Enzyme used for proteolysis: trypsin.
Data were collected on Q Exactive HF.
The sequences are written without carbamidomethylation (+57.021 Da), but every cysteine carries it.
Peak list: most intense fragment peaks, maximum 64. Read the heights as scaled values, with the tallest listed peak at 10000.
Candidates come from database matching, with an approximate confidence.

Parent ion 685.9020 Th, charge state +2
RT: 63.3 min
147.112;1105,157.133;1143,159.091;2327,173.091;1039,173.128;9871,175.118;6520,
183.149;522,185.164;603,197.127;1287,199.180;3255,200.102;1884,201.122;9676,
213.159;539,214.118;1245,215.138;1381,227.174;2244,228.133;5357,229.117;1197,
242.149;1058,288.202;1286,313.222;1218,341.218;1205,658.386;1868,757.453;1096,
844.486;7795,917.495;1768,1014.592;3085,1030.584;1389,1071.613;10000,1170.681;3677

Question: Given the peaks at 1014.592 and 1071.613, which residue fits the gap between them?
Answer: The two peaks differ by 57.021; this matches glycine (G), residue mass 57.021.

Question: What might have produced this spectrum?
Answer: SIVGGLSVEQIIR
Confidence: 99%

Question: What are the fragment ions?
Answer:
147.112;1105 ?,157.133;1143 ?,159.091;2327 ?,173.091;1039 ?,173.128;9871 a2,175.118;6520 y1,
183.149;522 ?,185.164;603 int. IV-CO,197.127;1287 ?,199.180;3255 int. II-CO,200.102;1884 ?,201.122;9676 b2,
213.159;539 int. IV,214.118;1245 int. VGG,215.138;1381 ?,227.174;2244 int. II,228.133;5357 int. GGL,229.117;1197 int. VE,
242.149;1058 int. QI,288.202;1286 y2,313.222;1218 ?,341.218;1205 ?,658.386;1868 y5,757.453;1096 y6,
844.486;7795 y7,917.495;1768 ?,1014.592;3085 y9,1030.584;1389 ?,1071.613;10000 y10,1170.681;3677 y11

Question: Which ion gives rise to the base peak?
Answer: m/z 1071.613 corresponds to y10, i.e. the last 10 residues (GGLSVEQIIR), charge 1+.

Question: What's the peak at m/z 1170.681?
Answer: Ion y11 is the peak at m/z 1170.681: the last 11 residues (VGGLSVEQIIR), charge 1+.

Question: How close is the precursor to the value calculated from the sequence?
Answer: With a calculated m/z of 685.9037, the error comes to -2.5 ppm.